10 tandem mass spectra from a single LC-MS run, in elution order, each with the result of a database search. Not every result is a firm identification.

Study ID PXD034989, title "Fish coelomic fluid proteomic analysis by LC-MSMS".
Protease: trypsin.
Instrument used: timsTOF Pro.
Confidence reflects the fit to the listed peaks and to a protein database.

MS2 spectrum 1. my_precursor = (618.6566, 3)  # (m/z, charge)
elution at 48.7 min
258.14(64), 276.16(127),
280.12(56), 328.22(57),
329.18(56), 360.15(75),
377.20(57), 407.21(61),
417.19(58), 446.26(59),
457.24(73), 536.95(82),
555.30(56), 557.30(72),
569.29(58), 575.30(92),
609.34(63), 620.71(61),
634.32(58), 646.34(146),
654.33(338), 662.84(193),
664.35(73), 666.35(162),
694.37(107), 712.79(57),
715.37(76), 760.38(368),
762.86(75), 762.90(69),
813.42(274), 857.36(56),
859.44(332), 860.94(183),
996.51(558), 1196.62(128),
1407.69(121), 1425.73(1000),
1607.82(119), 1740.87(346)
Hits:
* IDTVTQSLHVNAEGIEK	99%
Elemental formula: C79H132N22O29
Cleavages seen: 14 of 16
From protein: Alpha-2-macroglobulin (LOC113115111, A0A6P6QXQ6)
Order not shown by the fragments: G14-I15, E16-K17
Identified fragments: y2 (276.16), internal-VTQ (329.18), internal-DTVT (417.19), y4 (446.26), y10++ (555.30), y5-H2O (557.30), y5 (575.30), y6 (646.34), y12-NH3++ (654.33), y12++ (662.84), y7 (760.38), y14++ (762.90), y15++ (813.42), y8 (859.44), y9 (996.51), y11 (1196.62), y13 (1425.73), y15-H2O (1607.82), y16 (1740.87)

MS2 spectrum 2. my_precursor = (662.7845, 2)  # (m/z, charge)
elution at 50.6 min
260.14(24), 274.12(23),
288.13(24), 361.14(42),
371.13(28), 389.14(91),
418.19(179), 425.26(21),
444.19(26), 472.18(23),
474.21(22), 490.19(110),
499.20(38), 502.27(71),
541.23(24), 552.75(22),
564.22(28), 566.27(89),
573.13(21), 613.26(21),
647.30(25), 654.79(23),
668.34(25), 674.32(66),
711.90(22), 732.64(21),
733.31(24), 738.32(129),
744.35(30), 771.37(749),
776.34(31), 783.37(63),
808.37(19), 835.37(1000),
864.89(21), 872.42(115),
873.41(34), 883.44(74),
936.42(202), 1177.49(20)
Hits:
* SDWTPGDFM[Oxidation]PR	90%
Elemental formula: C58H81N15O19S
Cleavages seen: 4 of 10
Order not shown by the fragments: S1-W3, G6-D7, F8-R11
Identified fragments: internal-WT-CO (260.14), internal-WT (288.13), b3-H2O (371.13), b3 (389.14), y7++ (418.19), b4-H2O (472.18), b4 (490.19), y4-CH4SO (502.27), y9-H2O++ (552.75), y4 (566.27), y6-CH4SO (674.32), y6 (738.32), y7-CH4SO (771.37), y7 (835.37), y8-CH4SO (872.42), y8 (936.42)

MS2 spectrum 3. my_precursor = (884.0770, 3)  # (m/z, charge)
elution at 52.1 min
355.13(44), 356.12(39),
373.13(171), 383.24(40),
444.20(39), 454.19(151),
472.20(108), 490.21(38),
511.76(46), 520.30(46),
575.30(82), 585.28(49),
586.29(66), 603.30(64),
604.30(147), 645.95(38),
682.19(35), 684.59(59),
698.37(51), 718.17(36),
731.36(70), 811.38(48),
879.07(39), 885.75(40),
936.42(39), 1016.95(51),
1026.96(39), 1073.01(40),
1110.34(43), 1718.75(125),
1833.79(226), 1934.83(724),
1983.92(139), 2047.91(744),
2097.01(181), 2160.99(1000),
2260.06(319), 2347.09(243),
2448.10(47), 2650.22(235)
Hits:
* DSTSVIITDNM[Oxidation]FC[Carbamidomethyl]AGYKPDDTKR	90%
Elemental formula: C111H176N30O41S2
Cleavages seen: 9 of 22
From protein: Prothrombin (f2, A0A6P6PRM9)
Order not shown by the fragments: D1-T3, N10-G15, Y16-K17, P18-R23
Identified fragments: b4-H2O (373.13), internal-ITDN (444.20), b5-H2O (472.20), b5 (490.21), y8++ (511.76), a6 (575.30), b6-H2O (585.28), b6 (603.30), b7-H2O (698.37), y6 (731.36), y14 (1718.75), y15 (1833.79), y16 (1934.83), y17-CH4SO (1983.92), y17 (2047.91), y18 (2160.99), y19 (2260.06), y20 (2347.09)

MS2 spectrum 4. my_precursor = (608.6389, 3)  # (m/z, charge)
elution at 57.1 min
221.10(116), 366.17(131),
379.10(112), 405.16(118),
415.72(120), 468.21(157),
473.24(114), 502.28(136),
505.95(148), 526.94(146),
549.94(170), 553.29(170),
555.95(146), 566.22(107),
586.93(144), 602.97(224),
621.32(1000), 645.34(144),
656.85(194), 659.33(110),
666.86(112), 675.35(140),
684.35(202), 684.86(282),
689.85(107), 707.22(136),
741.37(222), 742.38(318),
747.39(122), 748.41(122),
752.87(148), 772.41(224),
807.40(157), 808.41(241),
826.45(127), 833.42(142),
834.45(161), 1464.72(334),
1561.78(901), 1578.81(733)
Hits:
* TGSPNGPGLVHWPVYDK	90%
Elemental formula: C84H122N22O24
Cleavages seen: 6 of 16
From protein: Carboxylic ester hydrolase (ces3, A0A6P6RBN3)
Order not shown by the fragments: T1-G2, G6-H11, P13-K17
Identified fragments: internal-PNGP (366.17), y14+++ (526.94), y15+++ (555.95), prec-NH3+++ (602.97), y5 (621.32), y12-H2O++ (675.35), y12++ (684.35), y12++ isotope (684.86), y13++ (741.37), y6 (807.40), y15++ (833.42), y13-NH3 (1464.72), y14-NH3 (1561.78), y14 (1578.81)

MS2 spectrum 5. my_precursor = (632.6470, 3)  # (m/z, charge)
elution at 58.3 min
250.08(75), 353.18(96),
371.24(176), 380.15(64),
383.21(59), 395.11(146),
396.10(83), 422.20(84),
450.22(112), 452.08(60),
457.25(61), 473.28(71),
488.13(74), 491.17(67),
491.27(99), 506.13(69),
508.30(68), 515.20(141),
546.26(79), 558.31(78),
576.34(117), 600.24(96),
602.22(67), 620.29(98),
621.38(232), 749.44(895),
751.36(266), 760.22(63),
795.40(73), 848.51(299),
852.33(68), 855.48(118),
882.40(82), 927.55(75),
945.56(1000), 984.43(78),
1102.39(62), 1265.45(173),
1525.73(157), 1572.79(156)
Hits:
* ELQC[Carbamidomethyl]SM[Oxidation]WPVGALHPVR	90%
Elemental formula: C83H130N24O23S2
Cleavages seen: 7 of 15
Order not shown by the fragments: E1-Q3, C4-W7, G10-A11, P14-R16
Identified fragments: b3-H2O (353.18), y3 (371.24), internal-WPV (383.21), y9++ (473.28), y4-NH3 (491.27), y4 (508.30), b5-H2O (600.24), y5 (621.38), y7 (749.44), y8 (848.51), y9 (945.56), y13 (1525.73)

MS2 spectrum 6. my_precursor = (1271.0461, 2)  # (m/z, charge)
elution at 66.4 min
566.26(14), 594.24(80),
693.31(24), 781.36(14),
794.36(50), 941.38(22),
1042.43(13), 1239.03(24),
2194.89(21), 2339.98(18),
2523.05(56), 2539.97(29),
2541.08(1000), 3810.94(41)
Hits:
* SIFAM[Oxidation]SQC[Carbamidomethyl]TPDSSGYVTVGC[Carbamidomethyl]MAR	90%
Elemental formula: C104H165N29O37S4
Cleavages seen: 7 of 22
From protein: Uncharacterized protein LOC113047280 isoform X1 (LOC113047280, A0A6P6JZJ7)
Order not shown by the fragments: S1-M5, S6-Q7, P10-V16, G19-R23
Identified fragments: b5 (566.26), y5 (594.24), y6 (693.31), b7 (781.36), y7 (794.36), b8 (941.38), b9 (1042.43), prec-CH4SO++ (1239.03), prec (2541.08)

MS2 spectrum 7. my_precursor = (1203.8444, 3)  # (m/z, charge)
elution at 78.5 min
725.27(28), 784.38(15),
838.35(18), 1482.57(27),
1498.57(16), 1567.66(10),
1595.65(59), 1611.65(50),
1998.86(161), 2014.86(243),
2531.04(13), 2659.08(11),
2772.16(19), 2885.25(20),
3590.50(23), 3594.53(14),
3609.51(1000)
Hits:
* SGHGQVAFMC[Carbamidomethyl]YDEIPPSEM[Oxidation]QSYQLLC[Carbamidomethyl]MDGSR	35%
* SGHGQVAFM[Oxidation]C[Carbamidomethyl]YDEIPPSEMQSYQLLC[Carbamidomethyl]MDGSR	25%
Positional isomers that this scan does not fully resolve.
Identified fragments for the leading candidate: y6 (725.27), b8 (784.38), y7 (838.35), b13 (1482.57), a14 (1567.66), b14 (1595.65), y17 (2014.86), b22 (2531.04), b23 (2659.08), b24 (2772.16), b25 (2885.25), prec (3609.51)

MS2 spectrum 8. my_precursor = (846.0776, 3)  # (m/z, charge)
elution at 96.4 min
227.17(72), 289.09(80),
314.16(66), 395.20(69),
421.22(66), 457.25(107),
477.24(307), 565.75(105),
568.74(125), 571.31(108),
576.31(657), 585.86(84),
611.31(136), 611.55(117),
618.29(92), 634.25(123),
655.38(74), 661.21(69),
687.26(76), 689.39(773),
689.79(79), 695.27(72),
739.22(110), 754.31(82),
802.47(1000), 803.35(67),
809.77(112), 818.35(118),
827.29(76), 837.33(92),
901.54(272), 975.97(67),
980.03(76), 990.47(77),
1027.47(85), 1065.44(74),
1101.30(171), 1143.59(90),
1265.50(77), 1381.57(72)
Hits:
* EALAAAEM[Oxidation]SMDEIEQVILVGGSTR	70%
* EALAAAEMSM[Oxidation]DEIEQVILVGGSTR	20%
Positional isomers that this scan does not fully resolve.
Identified fragments for the leading candidate: y5 (477.24), y11-NH3++ (571.31), y6 (576.31), y7 (689.39), y8 (802.47), b8 (803.35), y9 (901.54), b12 (1265.50)

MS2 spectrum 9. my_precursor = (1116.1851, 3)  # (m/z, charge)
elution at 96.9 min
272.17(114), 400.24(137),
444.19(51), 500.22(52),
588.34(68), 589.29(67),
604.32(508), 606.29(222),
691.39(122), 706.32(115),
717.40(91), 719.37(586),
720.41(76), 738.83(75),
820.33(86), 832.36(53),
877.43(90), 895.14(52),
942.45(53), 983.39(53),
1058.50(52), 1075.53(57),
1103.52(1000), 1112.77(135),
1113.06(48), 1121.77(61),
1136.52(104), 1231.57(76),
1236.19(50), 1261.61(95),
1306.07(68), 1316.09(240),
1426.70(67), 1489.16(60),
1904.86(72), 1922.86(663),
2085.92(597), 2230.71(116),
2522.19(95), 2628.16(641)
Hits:
* MVFDLLPMQSVYPYSVEDEPEC[Carbamidomethyl]IGFQPR	90%
Elemental formula: C151H224N34O46S3
Cleavages seen: 12 of 27
From protein: Alpha-2-macroglobulin-like (LOC113048781, A0A6P6K2K7)
Order not shown by the fragments: M1-L5, P7-Q9, S10-V11, P13-V16, E17-E19, P20-E21, G24-F25, P27-R28
Identified fragments: y2 (272.17), y3 (400.24), internal-PMQS (444.19), internal-PEC[Carbamidomethyl]I (500.22), y5 (604.32), b5 (606.29), a6 (691.39), internal-PMQSVY (706.32), y6 (717.40), b6 (719.37), y12++ (738.83), y7 (877.43), b9-NH3 (1058.50), b9 (1075.53), y9 (1103.52), y19++ (1136.52), y22-NH3++ (1306.07), y16-H2O (1904.86), y16 (1922.86), y17 (2085.92), y22 (2628.16)

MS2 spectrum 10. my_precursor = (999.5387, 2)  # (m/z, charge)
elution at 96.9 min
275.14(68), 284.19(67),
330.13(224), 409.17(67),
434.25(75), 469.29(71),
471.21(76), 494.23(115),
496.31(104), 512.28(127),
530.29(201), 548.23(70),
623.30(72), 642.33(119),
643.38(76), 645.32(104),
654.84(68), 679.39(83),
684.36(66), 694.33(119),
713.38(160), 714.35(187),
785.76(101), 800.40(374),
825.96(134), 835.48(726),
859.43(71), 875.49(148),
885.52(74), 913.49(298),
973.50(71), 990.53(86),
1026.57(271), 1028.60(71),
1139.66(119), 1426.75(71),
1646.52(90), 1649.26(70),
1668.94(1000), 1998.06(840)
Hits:
* DDVPLTAFILISMNHALK	90%
Elemental formula: C91H148N22O26S
Cleavages seen: 7 of 17
Order not shown by the fragments: D1-V3, P4-T6, A7-F8, M13-K18
Identified fragments: b3 (330.13), b4-H2O (409.17), internal-PLTAF (530.29), b6-H2O (623.30), internal-PLTAFI (643.38), y12++ (679.39), b7-H2O (694.33), y6 (713.38), y7 (800.40), y15-H2O++ (825.96), b8 (859.43), y16-H2O++ (875.49), y8 (913.49), prec-H2O++ (990.53), y9 (1026.57), y10 (1139.66), y15 (1668.94), prec (1998.06)